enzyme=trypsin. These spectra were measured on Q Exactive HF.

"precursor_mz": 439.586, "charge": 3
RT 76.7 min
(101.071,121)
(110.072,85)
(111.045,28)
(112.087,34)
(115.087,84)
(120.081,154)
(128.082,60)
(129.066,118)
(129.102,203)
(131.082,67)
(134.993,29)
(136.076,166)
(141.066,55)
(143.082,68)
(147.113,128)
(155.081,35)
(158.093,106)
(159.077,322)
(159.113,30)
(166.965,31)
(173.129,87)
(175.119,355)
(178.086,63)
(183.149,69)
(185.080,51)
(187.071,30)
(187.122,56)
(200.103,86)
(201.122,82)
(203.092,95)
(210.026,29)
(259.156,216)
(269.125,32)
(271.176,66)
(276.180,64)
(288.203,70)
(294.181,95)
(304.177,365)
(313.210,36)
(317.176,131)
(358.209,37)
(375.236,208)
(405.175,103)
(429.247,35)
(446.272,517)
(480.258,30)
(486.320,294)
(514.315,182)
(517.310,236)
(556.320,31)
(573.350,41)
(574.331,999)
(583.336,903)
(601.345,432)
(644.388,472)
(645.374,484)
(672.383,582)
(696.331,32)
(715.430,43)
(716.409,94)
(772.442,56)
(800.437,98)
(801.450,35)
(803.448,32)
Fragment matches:
| m/z | ion |
|---|---|
| 101.07 | internal-AG-CO |
| 112.09 | immonium R-NH3 |
| 115.09 | internal-AA-CO |
| 120.08 | immonium F |
| 129.07 | internal-AG |
| 131.08 | internal-SA-CO |
| 141.07 | internal-SA-H2O |
| 143.08 | internal-AA |
| 158.09 | y1-NH3 |
| 159.08 | internal-SA |
| 175.12 | y1 |
| 200.10 | internal-AAG |
| 201.12 | b3(2+) |
| 259.16 | y5(2+) |
| 271.18 | y2-NH3 |
| 276.18 | a2 |
| 288.20 | y2 |
| 304.18 | b2 |
| 358.21 | y3-NH3 |
| 375.24 | y3 |
| 429.25 | y4-NH3 |
| 446.27 | y4 |
| 486.32 | a4 |
| 514.32 | b4 |
| 517.31 | y5 |
| 556.32 | y6-H2O |
| 573.35 | a5 |
| 574.33 | y6 |
| 583.34 | b5-H2O |
| 601.35 | b5 |
| 644.39 | a6 |
| 645.37 | y7 |
| 672.38 | b6 |
| 716.41 | y8 |
| 772.44 | a8 |
| 800.44 | b8 |
| 803.45 | y9 |
Putative peptide: RFPISAAGAASLR 99%
Mods: none
Formula: C58H97N19O16
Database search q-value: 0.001
Neutral mass: 1315.736 Da
Residues the ladder does not order: R1-F2